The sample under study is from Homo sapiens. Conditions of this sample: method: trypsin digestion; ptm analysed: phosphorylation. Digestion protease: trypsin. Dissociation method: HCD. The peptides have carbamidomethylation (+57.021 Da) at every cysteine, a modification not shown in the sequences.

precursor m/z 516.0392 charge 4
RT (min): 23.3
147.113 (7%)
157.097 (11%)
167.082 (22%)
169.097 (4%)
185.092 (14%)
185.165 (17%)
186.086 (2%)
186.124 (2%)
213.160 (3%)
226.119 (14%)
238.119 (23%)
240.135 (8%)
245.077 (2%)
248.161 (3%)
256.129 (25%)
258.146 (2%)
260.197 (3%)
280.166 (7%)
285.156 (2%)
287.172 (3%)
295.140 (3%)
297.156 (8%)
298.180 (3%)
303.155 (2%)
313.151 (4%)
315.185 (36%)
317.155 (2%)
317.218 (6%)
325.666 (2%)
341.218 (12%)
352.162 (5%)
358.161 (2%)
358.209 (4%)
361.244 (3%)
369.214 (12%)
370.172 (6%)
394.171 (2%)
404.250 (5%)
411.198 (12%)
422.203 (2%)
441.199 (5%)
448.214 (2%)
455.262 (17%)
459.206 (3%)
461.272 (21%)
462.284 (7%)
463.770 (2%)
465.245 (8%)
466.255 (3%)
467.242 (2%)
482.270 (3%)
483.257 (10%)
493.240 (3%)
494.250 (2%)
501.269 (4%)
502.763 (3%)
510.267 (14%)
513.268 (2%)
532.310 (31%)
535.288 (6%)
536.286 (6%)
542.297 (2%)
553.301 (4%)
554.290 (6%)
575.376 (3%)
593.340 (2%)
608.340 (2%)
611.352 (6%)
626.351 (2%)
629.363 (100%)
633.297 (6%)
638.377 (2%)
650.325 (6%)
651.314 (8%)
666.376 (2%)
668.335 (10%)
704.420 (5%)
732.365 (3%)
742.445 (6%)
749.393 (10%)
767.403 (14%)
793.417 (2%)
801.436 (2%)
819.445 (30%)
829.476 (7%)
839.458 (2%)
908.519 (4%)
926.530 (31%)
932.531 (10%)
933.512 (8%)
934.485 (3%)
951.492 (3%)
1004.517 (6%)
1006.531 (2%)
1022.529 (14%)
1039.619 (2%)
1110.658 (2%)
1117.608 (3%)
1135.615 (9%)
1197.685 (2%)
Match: EKPQANVPSALPSLPAGSGLK
Chance of being right: 0.99
Modified residues: none
Protein match: Craniofacial development protein 1 (CFDP1, Q9UEE9)
Location: 199-219
Organism: Homo sapiens
Neutral mass: 2060.128 Da
Ions assigned: 147.113 (y1+ +K); 260.197 (y2+ +L); 317.218 (y3+ +G); 404.250 (y4+ +S); 461.272 (y5+ +G); 532.310 (y6+ +A); 629.363 (y7+ +P); 315.185 (y7++); 742.445 (y8+ +L); 829.476 (y9+ +S); 926.530 (y10+ +P); 463.770 (y10++); 1039.619 (y11+ +L); 1110.658 (y12+ +A); 1197.685 (y13+ +S); 258.146 (b2+ +EK); 483.257 (b4+ +PQ); 554.290 (b5+ +A); 668.335 (b6+ +N); 767.403 (b7+ +V); 951.492 (b9+ +PS); 1022.529 (b10+ +A); 1135.615 (b11+ +L); 611.352 (y7-H2O+); 908.519 (y10-H2O+); 455.262 (y10-NH3++); 240.135 (b2-H2O+); 169.097 (b3-H2O++); 465.245 (b4-H2O+); 536.286 (b5-H2O+); 650.325 (b6-H2O+); 651.314 (b6-NH3+); 325.666 (b6-H2O++); 749.393 (b7-H2O+); 467.242 (b9-H2O++); 1004.517 (b10-H2O+); 502.763 (b10-H2O++); 1117.608 (b11-H2O+); 157.097 (internal-PS-CO); 167.082 (internal-PS-H2O); 185.092 (internal-PS); 186.086 (internal-AN); 226.119 (internal-PQ); 238.119 (internal-PSA-H2O); 256.129 (internal-PSA); 285.156 (internal-ANV); 297.156 (internal-PQA); 313.151 (internal-PAGS); 369.214 (internal-PSAL); 370.172 (internal-PAGSG); 411.198 (internal-PQAN); 510.267 (internal-PQANV); 553.301 (internal-PSALPS)